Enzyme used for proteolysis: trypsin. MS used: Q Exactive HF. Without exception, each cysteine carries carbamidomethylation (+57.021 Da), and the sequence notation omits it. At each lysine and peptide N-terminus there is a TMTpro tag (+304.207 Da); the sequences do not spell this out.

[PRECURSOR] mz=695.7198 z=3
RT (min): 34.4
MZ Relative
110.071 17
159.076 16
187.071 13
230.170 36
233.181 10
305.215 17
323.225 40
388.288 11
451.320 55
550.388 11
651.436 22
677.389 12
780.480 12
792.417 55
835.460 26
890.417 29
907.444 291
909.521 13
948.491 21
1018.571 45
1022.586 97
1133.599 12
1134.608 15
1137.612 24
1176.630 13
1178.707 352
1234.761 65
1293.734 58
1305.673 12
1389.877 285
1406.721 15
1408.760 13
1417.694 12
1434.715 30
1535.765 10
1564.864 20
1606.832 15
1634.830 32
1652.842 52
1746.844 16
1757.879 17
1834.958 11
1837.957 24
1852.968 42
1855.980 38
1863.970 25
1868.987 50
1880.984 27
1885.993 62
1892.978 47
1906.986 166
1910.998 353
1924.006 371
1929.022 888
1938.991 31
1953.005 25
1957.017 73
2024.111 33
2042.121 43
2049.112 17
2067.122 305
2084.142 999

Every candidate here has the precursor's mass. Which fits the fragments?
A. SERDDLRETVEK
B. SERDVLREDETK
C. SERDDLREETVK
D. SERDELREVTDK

Option C, SERDDLREETVK. The b and y ions that match come to 14 for A, 7 for B, 17 for C and 7 for D.

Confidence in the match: 99%
Fragment ions:
cleaved tag	305.215
y1	451.320
y2	550.388
y3	651.436
b3	677.389
y4	780.480
b4	792.417
b5-NH3	890.417
b5	907.444
y5	909.521
b7	1176.630
y7	1178.707
y8	1293.734
b8	1305.673
a9	1406.721
y9	1408.760
b9-NH3	1417.694
b9	1434.715
b10	1535.765
y10	1564.864
a11	1606.832
b11	1634.830